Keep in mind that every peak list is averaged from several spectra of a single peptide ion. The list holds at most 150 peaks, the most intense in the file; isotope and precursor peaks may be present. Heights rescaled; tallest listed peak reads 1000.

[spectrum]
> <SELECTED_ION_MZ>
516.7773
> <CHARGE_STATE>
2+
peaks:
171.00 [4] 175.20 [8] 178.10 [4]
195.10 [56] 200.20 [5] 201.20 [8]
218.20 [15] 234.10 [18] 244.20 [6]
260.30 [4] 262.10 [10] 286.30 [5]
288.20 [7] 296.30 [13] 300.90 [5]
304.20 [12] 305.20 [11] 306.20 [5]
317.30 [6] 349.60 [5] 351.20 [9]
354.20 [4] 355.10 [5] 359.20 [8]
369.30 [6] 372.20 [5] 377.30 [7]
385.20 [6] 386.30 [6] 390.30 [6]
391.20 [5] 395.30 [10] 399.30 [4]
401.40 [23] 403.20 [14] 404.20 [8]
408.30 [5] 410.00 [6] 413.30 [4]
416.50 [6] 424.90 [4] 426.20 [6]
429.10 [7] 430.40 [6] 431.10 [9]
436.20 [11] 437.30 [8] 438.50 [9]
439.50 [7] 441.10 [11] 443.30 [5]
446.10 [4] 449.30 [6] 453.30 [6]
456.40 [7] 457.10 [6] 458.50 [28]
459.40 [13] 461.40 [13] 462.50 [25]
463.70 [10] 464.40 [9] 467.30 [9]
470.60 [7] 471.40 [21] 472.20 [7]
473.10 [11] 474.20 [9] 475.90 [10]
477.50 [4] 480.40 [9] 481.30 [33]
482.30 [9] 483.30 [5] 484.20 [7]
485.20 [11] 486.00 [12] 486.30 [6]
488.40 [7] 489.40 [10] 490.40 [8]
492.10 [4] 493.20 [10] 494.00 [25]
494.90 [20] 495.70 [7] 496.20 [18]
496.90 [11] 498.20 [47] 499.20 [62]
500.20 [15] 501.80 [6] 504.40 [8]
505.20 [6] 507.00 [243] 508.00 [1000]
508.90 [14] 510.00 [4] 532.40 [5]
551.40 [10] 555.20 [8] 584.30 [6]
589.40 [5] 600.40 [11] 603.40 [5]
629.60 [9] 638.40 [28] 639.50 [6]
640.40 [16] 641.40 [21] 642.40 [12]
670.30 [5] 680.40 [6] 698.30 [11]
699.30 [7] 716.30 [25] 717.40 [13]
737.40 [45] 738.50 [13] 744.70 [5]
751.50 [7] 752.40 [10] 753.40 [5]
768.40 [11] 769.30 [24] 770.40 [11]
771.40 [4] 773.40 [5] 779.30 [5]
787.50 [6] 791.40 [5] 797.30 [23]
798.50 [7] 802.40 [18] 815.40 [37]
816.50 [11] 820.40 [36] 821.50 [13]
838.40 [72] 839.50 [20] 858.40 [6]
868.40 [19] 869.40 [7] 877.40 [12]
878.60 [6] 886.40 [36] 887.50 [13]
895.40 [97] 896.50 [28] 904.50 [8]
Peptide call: HGTVSSFVAK
Confidence in the match: confident, 99%
Mods: none | Molecular formula: C46H73N13O14 | Monoisotopic mass: 1031.5400 Da | Explained intensity: 51% | Cleavages seen: 7 of 9
Ions assigned: [(195.10, "b2"), (508.00, "precursor-H2O^2+"), (638.40, "y6"), (639.50, "y6 13C"), (716.30, "b7"), (717.40, "b7 13C"), (737.40, "y7"), (738.50, "y7 13C"), (797.30, "b8-H2O"), (815.40, "b8"), (816.50, "b8 13C"), (820.40, "y8-H2O"), (821.50, "y8-H2O 13C"), (838.40, "y8"), (839.50, "y8 13C"), (886.40, "b9"), (887.50, "b9 13C"), (895.40, "y9"), (896.50, "y9 13C")]

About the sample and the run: The specimen is from Rattus norvegicus. Fragmentation was carried out by CID. Expect fragment mass errors of up to 0.5 m/z.